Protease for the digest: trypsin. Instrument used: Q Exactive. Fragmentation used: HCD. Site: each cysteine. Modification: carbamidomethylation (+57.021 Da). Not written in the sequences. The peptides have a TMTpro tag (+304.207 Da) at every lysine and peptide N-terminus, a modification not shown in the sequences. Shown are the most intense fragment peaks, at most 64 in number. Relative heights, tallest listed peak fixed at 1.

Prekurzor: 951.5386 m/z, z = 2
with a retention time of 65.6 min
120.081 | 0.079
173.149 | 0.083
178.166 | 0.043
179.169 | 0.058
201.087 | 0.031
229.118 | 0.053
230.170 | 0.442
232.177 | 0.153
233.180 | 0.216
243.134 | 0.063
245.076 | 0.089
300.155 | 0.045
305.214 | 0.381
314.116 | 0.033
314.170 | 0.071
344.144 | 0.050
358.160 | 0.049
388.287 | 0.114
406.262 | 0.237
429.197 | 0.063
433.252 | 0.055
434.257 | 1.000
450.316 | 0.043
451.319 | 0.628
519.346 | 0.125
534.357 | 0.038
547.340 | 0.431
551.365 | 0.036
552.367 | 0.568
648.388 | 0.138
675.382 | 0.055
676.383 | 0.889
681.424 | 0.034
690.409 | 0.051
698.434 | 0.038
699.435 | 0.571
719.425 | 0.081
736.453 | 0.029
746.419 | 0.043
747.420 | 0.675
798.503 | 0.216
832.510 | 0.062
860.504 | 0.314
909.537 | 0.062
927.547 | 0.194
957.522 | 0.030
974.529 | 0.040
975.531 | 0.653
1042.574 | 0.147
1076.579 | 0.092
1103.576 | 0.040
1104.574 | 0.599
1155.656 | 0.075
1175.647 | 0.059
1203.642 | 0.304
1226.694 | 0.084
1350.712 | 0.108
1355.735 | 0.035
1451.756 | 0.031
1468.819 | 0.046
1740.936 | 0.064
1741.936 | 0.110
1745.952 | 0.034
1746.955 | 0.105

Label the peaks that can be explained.
451.32: y_1+
552.37: y_2+
699.44: y_3+
798.50: y_4+
927.55: y_5+
1042.57: y_6+
1155.66: y_7+
1226.69: y_8+
1355.74: y_9+
1468.82: y_10+
434.26: b_1+
547.34: b_2+
676.38: b_3+
747.42: b_4+
860.50: b_5+
975.53: b_6+
1104.57: b_7+
1203.64: b_8+
1350.71: b_9+
1451.76: b_10+
534.36: y_2-H2O+
681.42: y_3-H2O+
909.54: y_5-H2O+
957.52: b_6-H2O+
406.26: a_1+
519.35: a_2+
648.39: a_3+
719.43: a_4+
832.51: a_5+
1076.58: a_7+
1175.65: a_8+
201.09: int EA
229.12: int LD
243.13: int LE
245.08: int DE
300.16: int ALD
314.17: int LEA
344.14: int DEV
358.16: int LDE
429.20: int EALD
120.08: imm. F
305.21: tag ion

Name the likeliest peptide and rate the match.
ELEALDEVFTK
Certainty: 99%
Runners-up: none

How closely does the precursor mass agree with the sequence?
The m/z should be 951.5394 in theory, so the error is -0.9 ppm.

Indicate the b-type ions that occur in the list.
b1, b2, b3, b4, b5, b6, b7, b8, b9 and b10.